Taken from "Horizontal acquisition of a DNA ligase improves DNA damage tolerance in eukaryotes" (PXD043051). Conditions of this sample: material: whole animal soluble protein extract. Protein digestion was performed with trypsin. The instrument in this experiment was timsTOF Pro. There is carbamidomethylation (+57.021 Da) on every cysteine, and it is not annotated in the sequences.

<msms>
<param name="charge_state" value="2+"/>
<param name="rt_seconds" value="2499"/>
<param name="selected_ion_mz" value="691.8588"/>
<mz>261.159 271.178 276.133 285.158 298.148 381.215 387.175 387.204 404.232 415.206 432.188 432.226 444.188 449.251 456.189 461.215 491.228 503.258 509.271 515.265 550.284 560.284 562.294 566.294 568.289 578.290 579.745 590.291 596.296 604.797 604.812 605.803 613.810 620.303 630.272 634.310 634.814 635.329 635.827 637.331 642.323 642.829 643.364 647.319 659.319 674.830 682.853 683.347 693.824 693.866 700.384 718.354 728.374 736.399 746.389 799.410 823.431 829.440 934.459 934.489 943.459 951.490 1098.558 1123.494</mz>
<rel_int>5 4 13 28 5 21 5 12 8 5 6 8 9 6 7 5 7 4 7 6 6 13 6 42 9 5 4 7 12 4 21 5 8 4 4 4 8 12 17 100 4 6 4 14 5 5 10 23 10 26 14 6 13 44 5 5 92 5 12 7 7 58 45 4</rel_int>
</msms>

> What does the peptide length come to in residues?
A total of 13 residues.

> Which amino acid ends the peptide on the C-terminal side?
Lysine, K.

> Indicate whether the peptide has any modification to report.
No modifications to list.

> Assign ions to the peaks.
y3 +FSK	381.215
y4 +Q	509.271
y5 +G	566.294
y6 +A	637.331
y7 +V	736.399
y8 +S	823.431
y9 +Q	951.490
y10 +F	1098.558
y11^2 +Q	613.810
y12^2 +G	642.323
b3 +VGQ	285.158
b4 +F	432.226
b5 +Q	560.284
b6 +S	647.319
b7 +V	746.389
y6-NH3	620.303
y9-NH3	934.459
y11-H2O^2	604.812
b7-H2O	728.374
b8-H2O	799.410
a4	404.232
prec-H2O^2	682.853
prec-NH3^2	683.347
internal QF	276.133
internal GQFQ	461.215
internal QFQS	491.228
y12^2 isotope	642.829

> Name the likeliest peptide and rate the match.
* VGQFQSVAGQFSK: 99%

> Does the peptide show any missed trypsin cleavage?
No site was missed.